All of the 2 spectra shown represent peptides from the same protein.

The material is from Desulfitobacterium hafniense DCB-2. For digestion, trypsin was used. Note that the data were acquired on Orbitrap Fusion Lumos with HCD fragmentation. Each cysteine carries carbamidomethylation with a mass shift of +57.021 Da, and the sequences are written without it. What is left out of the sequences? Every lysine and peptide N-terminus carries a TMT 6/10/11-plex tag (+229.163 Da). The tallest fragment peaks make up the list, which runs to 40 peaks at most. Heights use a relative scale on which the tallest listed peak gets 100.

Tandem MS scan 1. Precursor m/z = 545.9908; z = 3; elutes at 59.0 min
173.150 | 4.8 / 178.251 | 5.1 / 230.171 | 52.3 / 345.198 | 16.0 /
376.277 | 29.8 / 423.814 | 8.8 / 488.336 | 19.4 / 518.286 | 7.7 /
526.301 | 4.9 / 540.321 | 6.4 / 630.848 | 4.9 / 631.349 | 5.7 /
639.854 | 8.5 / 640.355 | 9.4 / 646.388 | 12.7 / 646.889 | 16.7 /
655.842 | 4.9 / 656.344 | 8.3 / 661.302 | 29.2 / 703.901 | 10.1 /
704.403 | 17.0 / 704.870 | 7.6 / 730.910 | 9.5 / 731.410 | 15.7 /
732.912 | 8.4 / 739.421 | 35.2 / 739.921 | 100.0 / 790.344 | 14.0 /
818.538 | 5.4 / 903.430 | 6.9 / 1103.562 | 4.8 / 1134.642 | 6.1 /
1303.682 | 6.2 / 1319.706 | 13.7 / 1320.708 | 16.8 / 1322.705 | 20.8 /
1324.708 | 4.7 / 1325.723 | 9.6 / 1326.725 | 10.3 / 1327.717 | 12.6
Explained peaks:
y1	376.277
y3 2+	423.814
y4 2+	488.336
y7 2+	646.388
b1	345.198
b4	661.302
b5	790.344
b6	903.430
b7 2+	630.848
prec-NH3 3+	540.321
cleaved tag	230.171
b7 2+ 13C	631.349
y7 2+ 13C	646.889
Top hit: DSNDELKK
Reliability: 99%

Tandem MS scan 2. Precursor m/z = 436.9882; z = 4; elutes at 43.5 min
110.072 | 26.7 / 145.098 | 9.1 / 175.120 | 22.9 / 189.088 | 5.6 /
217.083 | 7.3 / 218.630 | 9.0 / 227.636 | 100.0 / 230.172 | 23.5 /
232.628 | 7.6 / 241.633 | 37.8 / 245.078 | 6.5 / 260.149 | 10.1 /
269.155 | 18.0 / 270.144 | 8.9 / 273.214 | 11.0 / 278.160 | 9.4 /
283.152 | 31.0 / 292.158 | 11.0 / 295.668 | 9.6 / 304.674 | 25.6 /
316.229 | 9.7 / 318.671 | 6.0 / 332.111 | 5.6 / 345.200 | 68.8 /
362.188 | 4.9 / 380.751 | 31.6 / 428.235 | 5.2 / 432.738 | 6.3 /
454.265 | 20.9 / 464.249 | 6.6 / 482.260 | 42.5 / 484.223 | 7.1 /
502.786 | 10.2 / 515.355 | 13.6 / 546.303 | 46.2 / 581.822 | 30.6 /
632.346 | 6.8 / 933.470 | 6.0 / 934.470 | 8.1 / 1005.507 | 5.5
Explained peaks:
y1	175.120
y3 2+	316.229
y4 2+	380.751
y6 2+	502.786
y7 2+	546.303
y8 2+	581.822
y9 2+	632.346
b1	345.200
b2	482.260
b2 2+	241.633
b3 2+	292.158
y2-NH3	515.355
b2-H2O	464.249
b2-H2O 2+	232.628
b3-H2O 2+	283.152
b4-H2O 2+	318.671
b5-H2O 2+	362.188
b7-H2O 2+	484.223
a2	454.265
prec-NH3 4+	432.738
internal-SE-CO	189.088
internal-SE	217.083
internal-ED	245.078
internal-SED	332.111
imm. H	110.072
cleaved tag	230.172
Top hit: DHTASEDEVKR
Reliability: 99%

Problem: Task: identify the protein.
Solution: Ribosome-recycling factor (frr, B8FRG2).

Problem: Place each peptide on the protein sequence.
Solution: DSNDELKK (134-141), DHTASEDEVKR (145-155).

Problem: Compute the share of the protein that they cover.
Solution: 19 of 185 residues (10%).